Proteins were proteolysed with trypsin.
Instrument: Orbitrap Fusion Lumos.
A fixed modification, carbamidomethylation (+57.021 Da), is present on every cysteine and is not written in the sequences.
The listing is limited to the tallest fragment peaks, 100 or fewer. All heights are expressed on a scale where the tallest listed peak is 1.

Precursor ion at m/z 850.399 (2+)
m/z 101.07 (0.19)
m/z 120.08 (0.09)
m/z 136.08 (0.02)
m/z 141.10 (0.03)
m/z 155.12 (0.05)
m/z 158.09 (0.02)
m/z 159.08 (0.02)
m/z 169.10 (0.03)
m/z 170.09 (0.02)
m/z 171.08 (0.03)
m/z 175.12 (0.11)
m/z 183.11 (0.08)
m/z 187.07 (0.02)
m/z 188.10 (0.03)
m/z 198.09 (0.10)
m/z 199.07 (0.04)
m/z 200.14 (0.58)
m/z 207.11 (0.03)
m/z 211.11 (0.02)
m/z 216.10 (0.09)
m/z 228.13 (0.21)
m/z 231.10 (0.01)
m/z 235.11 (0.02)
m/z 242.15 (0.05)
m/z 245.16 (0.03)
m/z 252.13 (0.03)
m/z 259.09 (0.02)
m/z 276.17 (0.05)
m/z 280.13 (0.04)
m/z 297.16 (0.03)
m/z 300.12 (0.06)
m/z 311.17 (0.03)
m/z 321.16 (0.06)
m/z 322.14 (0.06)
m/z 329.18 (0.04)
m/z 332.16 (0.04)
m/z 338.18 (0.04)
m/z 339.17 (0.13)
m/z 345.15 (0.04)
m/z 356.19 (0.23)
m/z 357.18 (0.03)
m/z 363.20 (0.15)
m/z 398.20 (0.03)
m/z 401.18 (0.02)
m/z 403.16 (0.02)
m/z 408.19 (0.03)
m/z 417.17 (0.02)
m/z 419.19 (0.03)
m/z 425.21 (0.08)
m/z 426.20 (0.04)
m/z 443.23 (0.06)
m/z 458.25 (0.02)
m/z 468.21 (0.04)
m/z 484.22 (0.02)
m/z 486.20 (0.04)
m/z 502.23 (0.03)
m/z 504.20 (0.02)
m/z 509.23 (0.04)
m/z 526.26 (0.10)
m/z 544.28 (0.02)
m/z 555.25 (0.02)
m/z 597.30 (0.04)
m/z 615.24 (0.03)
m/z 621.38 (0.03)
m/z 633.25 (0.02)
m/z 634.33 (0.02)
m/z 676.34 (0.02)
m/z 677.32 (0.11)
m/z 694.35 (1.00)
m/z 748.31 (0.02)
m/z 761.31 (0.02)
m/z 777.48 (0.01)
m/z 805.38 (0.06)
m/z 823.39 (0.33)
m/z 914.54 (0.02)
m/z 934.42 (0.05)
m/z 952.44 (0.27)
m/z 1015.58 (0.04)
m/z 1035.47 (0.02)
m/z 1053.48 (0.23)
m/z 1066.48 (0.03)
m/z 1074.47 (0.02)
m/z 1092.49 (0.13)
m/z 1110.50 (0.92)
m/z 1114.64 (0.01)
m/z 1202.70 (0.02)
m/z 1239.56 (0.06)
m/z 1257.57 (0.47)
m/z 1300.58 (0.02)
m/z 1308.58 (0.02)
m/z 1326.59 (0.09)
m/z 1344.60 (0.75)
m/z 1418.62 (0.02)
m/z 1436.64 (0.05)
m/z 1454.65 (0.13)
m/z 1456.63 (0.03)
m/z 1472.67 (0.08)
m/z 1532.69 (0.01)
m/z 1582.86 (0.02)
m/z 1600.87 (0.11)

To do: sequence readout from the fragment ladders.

The neutral mass calculated from the precursor m/z 850.399 and charge 2+ is 1698.783 Da.

y ladder, read from the C-terminal end, beginning with water plus a proton (19.018):
y1 175.12: +156.10 = R
y2 276.17: +101.05 = T
y3 363.20: +87.03 = S
y4 526.26: +163.06 = Y
y5 597.30: +71.04 = A
y6 694.35: +97.05 = P
y7 823.39: +129.04 = E
y8 952.44: +129.05 = E
y9 1053.48: +101.04 = T
y10 1110.50: +57.02 = G
y11 1257.57: +147.07 = F
y12 1344.60: +87.03 = S
y13 1472.67: +128.07 = Q
From the last y ion to the whole peptide (MH+): 227.12 = a mass that would fit A + R, or L/I + N, or Q + V

Stepping through the b ions from the N-terminus, beginning from a proton (1.007):
b2 228.13: +227.12 = a mass that would fit A + R, or L/I + N, or Q + V
b3 356.19: +128.06 = Q
b4 443.23: +87.04 = S

Combined: <227.12>QSFGTEEPAYSTR. These steps give only the mass of each gap.

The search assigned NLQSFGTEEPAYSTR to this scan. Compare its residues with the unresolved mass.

227.12: NL, 227.127 by calculation
Its calculated mass is 1698.785 Da, and the precursor gives 1698.783.

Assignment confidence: high
Ions assigned: y1 +R 175.12; y2 +T 276.17; y3 +S 363.20; y4 +Y 526.26; y5 +A 597.30; y6 +P 694.35; y7 +E 823.39; y8 +E 952.44; y9 +T 1053.48; y10 +G 1110.50; y11 +F 1257.57; y12 +S 1344.60; y13 +Q 1472.67; b2 +NL 228.13; b3 +Q 356.19; b4 +S 443.23; y1-NH3 158.09; y4-NH3 509.23; y6-H2O 676.34; y6-NH3 677.32; y7-H2O 805.38; y8-H2O 934.42; y8-NH3 2+ 468.21; y9-H2O 1035.47; y10-H2O 1092.49; y11-H2O 1239.56; y12-H2O 1326.59; y13-H2O 1454.65; b2-NH3 211.11; b3-H2O 338.18; b3-NH3 339.17; b4-H2O 425.21; b4-NH3 426.20; a2 200.14; internal PA-CO 141.10; internal GT 159.08; internal PA 169.10; internal QS-CO 188.10; internal QS-H2O 198.09; internal SF-CO 207.11; internal QS 216.10; internal TE 231.10; internal SF 235.11; internal LQ 242.15; internal EE 259.09; internal LQS-H2O 311.17; internal AYS 322.14; internal LQS 329.18; internal PAY 332.16; internal PAYS 419.19; Q immonium 101.07; F immonium 120.08; Y immonium 136.08